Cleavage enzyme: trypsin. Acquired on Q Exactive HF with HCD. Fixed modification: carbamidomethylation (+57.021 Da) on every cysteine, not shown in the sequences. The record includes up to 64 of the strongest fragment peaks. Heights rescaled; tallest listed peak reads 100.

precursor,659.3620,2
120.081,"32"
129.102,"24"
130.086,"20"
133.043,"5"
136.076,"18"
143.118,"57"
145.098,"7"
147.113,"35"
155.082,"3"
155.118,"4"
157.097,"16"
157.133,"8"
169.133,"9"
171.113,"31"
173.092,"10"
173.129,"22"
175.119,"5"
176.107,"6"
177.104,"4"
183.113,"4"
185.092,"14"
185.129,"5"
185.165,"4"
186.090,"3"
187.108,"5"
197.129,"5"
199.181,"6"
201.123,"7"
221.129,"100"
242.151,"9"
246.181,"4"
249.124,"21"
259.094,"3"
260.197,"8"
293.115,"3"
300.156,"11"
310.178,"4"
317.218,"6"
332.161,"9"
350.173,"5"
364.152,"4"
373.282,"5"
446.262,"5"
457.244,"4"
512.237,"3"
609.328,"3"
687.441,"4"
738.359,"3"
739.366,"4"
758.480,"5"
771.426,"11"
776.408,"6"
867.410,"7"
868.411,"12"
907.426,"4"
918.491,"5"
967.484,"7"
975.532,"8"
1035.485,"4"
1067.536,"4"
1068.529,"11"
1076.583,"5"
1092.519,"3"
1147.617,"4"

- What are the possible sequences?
  GIATGCANSILIK
Certainty: 99%
Lower-ranked matches: none close

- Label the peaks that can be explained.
  143.118 [a2], 147.113 [y1], 171.113 [b2], 129.102 [y1-H2O], 130.086 [y1-NH3], 242.151 [b3], 260.197 [y2], 975.532 [y9], 758.480 [y7], 133.043 [C(cam) immonium], 1076.583 [y10], 373.282 [y3], 687.441 [y6], 1147.617 [y11]

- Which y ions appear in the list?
  y1, y2, y3, y6, y7, y9, y10 and y11.

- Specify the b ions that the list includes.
  b2 and b3.

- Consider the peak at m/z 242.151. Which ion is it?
  m/z 242.151: b3, the first 3 residues (GIA), charge 1+.